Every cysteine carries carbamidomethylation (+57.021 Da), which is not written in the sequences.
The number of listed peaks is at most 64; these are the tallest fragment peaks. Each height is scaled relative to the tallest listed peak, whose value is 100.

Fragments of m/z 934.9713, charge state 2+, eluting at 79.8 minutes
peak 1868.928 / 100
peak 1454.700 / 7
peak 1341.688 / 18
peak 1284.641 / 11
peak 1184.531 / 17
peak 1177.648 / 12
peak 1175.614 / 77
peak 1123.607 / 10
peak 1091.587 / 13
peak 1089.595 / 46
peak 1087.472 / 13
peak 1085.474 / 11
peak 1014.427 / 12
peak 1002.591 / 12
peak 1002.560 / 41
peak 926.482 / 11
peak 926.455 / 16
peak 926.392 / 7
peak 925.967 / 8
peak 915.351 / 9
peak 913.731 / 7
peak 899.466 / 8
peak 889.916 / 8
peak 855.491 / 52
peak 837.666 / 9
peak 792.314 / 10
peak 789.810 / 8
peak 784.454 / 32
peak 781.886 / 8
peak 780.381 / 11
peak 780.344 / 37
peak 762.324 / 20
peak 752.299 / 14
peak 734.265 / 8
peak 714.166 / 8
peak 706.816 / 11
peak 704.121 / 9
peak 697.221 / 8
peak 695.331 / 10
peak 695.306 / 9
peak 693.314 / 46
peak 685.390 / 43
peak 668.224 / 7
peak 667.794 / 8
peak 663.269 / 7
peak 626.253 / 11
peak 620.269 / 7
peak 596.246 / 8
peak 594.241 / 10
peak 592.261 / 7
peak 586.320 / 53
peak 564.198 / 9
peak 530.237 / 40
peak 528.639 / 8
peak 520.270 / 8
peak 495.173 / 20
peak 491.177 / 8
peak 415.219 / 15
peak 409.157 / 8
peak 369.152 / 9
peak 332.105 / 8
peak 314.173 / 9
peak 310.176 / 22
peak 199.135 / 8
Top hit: VVDTDYSSFAVVYIYK
Conf.: 99%
Calculated mass: 1867.9244 Da
Explained intensity: 59%
Bond coverage: 11 of 15
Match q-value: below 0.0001
Protein: Lipocalin 15 (LCN15, A0AAA9T3V5)
Precursor neutral mass: 1867.928 Da
Interpreted peaks:
peak 1868.928 / 100 = precursor
peak 1454.700 / 7 = y12
peak 1341.688 / 18 = ?
peak 1284.641 / 11 = ?
peak 1184.531 / 17 = b11
peak 1177.648 / 12 = ?
peak 1175.614 / 77 = ?
peak 1123.607 / 10 = ?
peak 1091.587 / 13 = ?
peak 1089.595 / 46 = y9
peak 1087.472 / 13 = ?
peak 1085.474 / 11 = b10
peak 1014.427 / 12 = b9
peak 1002.591 / 12 = ?
peak 1002.560 / 41 = y8
peak 926.482 / 11 = ?
peak 926.455 / 16 = precursor-NH3^2
peak 926.392 / 7 = ?
peak 925.967 / 8 = precursor-H2O^2
peak 915.351 / 9 = ?
peak 913.731 / 7 = ?
peak 899.466 / 8 = ?
peak 889.916 / 8 = ?
peak 855.491 / 52 = y7
peak 837.666 / 9 = ?
peak 792.314 / 10 = ?
peak 789.810 / 8 = ?
peak 784.454 / 32 = y6
peak 781.886 / 8 = ?
peak 780.381 / 11 = ?
peak 780.344 / 37 = b7
peak 762.324 / 20 = b7-H2O
peak 752.299 / 14 = ?
peak 734.265 / 8 = ?
peak 714.166 / 8 = ?
peak 706.816 / 11 = ?
peak 704.121 / 9 = ?
peak 697.221 / 8 = ?
peak 695.331 / 10 = ?
peak 695.306 / 9 = ?
peak 693.314 / 46 = b6
peak 685.390 / 43 = y5
peak 668.224 / 7 = ?
peak 667.794 / 8 = ?
peak 663.269 / 7 = ?
peak 626.253 / 11 = ?
peak 620.269 / 7 = ?
peak 596.246 / 8 = ?
peak 594.241 / 10 = ?
peak 592.261 / 7 = ?
peak 586.320 / 53 = y4
peak 564.198 / 9 = ?
peak 530.237 / 40 = b5
peak 528.639 / 8 = ?
peak 520.270 / 8 = ?
peak 495.173 / 20 = int DTDY
peak 491.177 / 8 = ?
peak 415.219 / 15 = b4
peak 409.157 / 8 = ?
peak 369.152 / 9 = ?
peak 332.105 / 8 = int DTD
peak 314.173 / 9 = b3
peak 310.176 / 22 = y2
peak 199.135 / 8 = ?

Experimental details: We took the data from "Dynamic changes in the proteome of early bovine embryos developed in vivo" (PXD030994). Species sampled: Bos taurus. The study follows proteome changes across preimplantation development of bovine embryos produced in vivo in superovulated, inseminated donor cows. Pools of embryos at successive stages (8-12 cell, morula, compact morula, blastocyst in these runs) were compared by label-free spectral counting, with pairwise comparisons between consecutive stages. The enzyme used for digestion was trypsin. The instrument was timsTOF Pro.